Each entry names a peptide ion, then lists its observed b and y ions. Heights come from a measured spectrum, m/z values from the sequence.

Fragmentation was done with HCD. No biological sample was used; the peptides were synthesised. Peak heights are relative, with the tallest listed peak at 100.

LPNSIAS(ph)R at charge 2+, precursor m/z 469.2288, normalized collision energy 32
1. 175.119:57 y1
2. 211.144:100 b2
3. 325.187:25 b3
4. 412.219:68 b4
5. 412.687:55 y7^2
6. 824.366:23 y7

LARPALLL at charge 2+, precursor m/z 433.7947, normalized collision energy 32
1. 132.102:25 y1
2. 245.186:10 y2
3. 255.163:2 b5^2
4. 311.705:2 b6^2
5. 341.230:11 b3
6. 368.247:1 b7^2
7. 438.282:1 b4
8. 509.319:23 b5
9. 622.404:100 b6
10. 682.461:3 y6
11. 735.488:33 b7
12. 753.498:3 y7

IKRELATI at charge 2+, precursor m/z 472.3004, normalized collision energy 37
1. 132.102:72 y1
2. 233.150:82 y2
3. 242.186:3 b2
4. 320.711:10 b5^2
5. 356.229:10 b6^2
6. 398.287:12 b3
7. 406.753:16 b7^2
8. 415.758:10 y7^2
9. 527.330:42 b4
10. 640.414:51 b5
11. 702.414:30 y6
12. 711.451:100 b6
13. 812.499:41 b7
14. 830.509:54 y7